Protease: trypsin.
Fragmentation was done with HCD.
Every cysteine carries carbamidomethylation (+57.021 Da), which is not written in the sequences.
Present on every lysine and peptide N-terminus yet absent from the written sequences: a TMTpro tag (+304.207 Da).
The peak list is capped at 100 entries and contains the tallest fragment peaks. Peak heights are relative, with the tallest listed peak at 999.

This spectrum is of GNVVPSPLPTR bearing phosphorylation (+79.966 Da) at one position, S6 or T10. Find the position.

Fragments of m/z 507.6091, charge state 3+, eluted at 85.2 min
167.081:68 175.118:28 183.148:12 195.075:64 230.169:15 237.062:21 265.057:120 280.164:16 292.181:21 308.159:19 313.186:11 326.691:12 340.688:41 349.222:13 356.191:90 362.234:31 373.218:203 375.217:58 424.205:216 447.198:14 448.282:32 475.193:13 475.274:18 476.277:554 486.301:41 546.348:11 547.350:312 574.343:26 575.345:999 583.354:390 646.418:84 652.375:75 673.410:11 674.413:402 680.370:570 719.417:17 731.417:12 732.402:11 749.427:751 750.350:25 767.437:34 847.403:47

The site turns out to be S6: GNVVPS[+79.9663]PLPTR. With the modification on S6 there is a fit to y3+ at 373.218, y4+ at 486.301 and y5+ at 583.354; with it on T10 there is not.

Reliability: confident, 99%
Peak annotations: 175.118 (y1+); 237.062 (int(PS[+79.9663]-CO)); 265.057 (int(PS[+79.9663])); 292.181 (y5++); 313.186 (int(NVV)); 326.691 (y6-H3PO4++); 356.191 (y3-NH3+); 362.234 (b1+); 373.218 (y3+); 375.217 (y7-H3PO4++); 424.205 (y7++); 448.282 (a2+); 475.193 (int(PS[+79.9663]PL)); 476.277 (b2+); 486.301 (y4+); 547.350 (a3+); 575.345 (b3+); 583.354 (y5+); 646.418 (a4+); 652.375 (y6-H3PO4+); 674.413 (b4+); 749.427 (y7-H3PO4+); 750.350 (y6+); 847.403 (y7+)